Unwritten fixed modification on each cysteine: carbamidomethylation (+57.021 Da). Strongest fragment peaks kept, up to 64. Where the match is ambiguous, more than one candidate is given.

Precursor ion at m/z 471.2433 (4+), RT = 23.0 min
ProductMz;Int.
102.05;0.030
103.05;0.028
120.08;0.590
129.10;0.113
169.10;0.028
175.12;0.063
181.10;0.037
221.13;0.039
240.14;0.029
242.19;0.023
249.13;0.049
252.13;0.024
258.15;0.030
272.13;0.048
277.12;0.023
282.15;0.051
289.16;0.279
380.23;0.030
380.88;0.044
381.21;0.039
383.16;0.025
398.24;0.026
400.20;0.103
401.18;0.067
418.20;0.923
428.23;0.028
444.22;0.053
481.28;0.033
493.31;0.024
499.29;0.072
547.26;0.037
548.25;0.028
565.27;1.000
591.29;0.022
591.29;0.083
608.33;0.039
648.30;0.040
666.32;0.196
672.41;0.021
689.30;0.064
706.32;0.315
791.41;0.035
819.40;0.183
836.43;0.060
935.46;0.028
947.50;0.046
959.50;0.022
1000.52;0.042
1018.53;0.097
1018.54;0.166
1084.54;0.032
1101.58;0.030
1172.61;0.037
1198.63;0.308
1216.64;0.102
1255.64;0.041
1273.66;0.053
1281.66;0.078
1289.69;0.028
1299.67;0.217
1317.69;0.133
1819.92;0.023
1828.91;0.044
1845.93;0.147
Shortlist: {"KEWFDIKAPTTFENR": "99%"}
Molecular formula: C87H128N22O25
Monoisotopic mass: 1880.9421 Da
Precursor error: +1.1 ppm
Share of listed intensity explained: 78%
Cleavages seen: 11 of 14
Neutral mass: 1880.944 Da
Order not shown by the fragments: K1-W3, P9-T10
Peak annotations: 102.05: immonium E | 120.08: immonium F | 169.10: int. AP | 175.12: y_1 | 240.14: b_2-H2O | 242.19: int. IK | 272.13: y_2-NH3 | 277.12: int. FE | 289.16: y_2 | 400.20: y_3-H2O | 401.18: y_3-NH3 | 418.20: y_3 | 444.22: b_3 | 547.26: y_4-H2O | 548.25: y_4-NH3 | 565.27: y_4 | 591.29: b_4 | 648.30: y_5-H2O | 666.32: y_5 | 706.32: b_5 | 791.41: a_6 | 819.40: b_6 | 935.46: y_8 | 947.50: b_7 | 1000.52: b_8-H2O | 1018.53: b_8 | 1198.63: b_10-H2O | 1216.64: b_10 | 1273.66: y_11-H2O | 1289.69: a_11 | 1299.67: b_11-H2O | 1317.69: b_11

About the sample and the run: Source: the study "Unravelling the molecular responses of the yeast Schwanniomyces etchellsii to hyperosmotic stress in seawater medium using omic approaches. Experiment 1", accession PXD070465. Schwanniomyces etchellsii was grown in freshwater-based (YPD) or seawater-based (SW-YPD) medium and sampled at different growth stages. Proteomes were compared to find molecular features behind its halotolerance. Digestion of the proteins employed trypsin. Source instrument: TripleTOF 6600+.